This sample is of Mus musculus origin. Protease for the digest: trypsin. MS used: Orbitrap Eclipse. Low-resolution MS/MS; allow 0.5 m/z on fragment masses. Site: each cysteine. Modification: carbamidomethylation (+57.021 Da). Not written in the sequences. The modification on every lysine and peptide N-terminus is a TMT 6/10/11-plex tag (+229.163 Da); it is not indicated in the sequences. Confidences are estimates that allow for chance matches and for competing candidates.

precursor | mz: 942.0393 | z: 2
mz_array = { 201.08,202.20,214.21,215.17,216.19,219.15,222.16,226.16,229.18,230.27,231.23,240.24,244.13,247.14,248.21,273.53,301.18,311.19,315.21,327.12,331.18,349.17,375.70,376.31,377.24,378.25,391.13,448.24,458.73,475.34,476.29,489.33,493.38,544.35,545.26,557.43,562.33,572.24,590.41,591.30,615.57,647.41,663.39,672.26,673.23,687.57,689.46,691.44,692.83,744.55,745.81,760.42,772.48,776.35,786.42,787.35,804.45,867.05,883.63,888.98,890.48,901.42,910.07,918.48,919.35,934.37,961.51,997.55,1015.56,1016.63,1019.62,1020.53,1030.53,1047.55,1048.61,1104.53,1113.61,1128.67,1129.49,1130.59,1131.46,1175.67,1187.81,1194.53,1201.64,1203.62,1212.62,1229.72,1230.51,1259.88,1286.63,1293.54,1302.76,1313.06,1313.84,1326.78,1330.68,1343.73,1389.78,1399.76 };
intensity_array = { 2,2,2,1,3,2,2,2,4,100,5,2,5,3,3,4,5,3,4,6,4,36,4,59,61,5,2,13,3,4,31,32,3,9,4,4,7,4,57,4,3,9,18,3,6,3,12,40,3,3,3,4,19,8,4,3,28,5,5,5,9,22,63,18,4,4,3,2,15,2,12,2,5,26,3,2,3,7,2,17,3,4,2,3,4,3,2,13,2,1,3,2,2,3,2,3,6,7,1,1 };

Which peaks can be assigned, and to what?
376.31 y1, 489.33 y2, 590.41 y3, 689.46 y4, 647.41 y9^2, 377.24 b1, 476.29 b2, 691.44 b4, 804.45 b5, 918.48 b6, 1047.55 b7, 1194.53 b8, 1175.67 y8-NH3, 1389.78 y10-H2O, 786.42 b5-H2O, 901.42 b6-NH3, 1030.53 b7-NH3, 349.17 a1, 448.24 a2, 562.33 a3, 663.39 a4, 776.35 a5, 890.48 a6, 1019.62 a7, 378.25 b1 isotope, 591.30 y3 isotope, 919.35 b6 isotope, 1048.61 b7 isotope

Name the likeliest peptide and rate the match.
FVNTLNEM(ox)VTIK, probability 0.99

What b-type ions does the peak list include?
b1, b2, b4, b5, b6, b7 and b8.

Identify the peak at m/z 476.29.
m/z 476.29, ion b2, the first 2 residues (FV), charge 1+.